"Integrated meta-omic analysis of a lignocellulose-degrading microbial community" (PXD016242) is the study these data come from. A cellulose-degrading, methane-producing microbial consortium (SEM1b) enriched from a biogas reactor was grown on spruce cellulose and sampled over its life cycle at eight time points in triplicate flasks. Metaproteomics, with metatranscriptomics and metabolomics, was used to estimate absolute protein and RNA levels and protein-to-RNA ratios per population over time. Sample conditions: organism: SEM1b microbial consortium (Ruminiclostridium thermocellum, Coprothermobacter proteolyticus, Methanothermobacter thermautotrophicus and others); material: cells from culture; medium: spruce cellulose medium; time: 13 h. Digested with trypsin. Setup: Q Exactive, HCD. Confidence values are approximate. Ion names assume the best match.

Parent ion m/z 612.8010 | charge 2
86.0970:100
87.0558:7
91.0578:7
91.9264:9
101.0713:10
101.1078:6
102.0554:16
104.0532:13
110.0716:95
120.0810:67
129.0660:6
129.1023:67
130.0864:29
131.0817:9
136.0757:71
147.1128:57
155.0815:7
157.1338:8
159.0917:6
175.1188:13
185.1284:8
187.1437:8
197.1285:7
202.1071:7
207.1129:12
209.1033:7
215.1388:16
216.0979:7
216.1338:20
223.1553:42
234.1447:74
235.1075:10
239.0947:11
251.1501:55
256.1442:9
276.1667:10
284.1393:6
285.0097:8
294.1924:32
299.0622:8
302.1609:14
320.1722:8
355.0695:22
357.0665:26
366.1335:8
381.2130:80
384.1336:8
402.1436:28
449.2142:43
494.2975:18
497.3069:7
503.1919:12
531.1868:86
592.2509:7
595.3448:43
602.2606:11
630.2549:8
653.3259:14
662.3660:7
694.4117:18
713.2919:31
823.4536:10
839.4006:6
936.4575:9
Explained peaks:
| m/z | ion |
|---|---|
| 147.1128 | y1+ +K |
| 234.1447 | y2+ +S |
| 381.2130 | y3+ +F |
| 494.2975 | y4+ +I |
| 595.3448 | y5+ +T |
| 694.4117 | y6+ +V |
| 823.4536 | y7+ +E |
| 251.1501 | b2+ +HI |
| 402.1436 | b3+ +C[+47.9847] |
| 531.1868 | b4+ +E |
| 630.2549 | b5+ +V |
| 129.1023 | y1-H2O+ |
| 130.0864 | y1-NH3+ |
| 216.1338 | y2-H2O+ |
| 384.1336 | b3-H2O+ |
| 713.2919 | b6-H2O+ |
| 223.1553 | a2+ |
| 503.1919 | a4+ |
| 602.2606 | a5+ |
| 187.1437 | internal-TI-CO |
| 197.1285 | internal-TI-H2O |
| 207.1129 | internal-FS-CO |
| 215.1388 | internal-TI |
| 235.1075 | internal-FS |
| 86.0970 | imm. L/I |
| 101.1078 | imm. K |
| 102.0554 | imm. E |
| 110.0716 | imm. H |
| 120.0810 | imm. F |
ID: HIC[+47.9847]EVTIFSK
Confidence in the match: 90%
Modifications: trioxidation on C3
Molecular formula: C53H85N13O18S
Precursor mass error: +1.5 ppm
Intensity explained: 70%
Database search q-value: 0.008
Observed mass: 1223.587 Da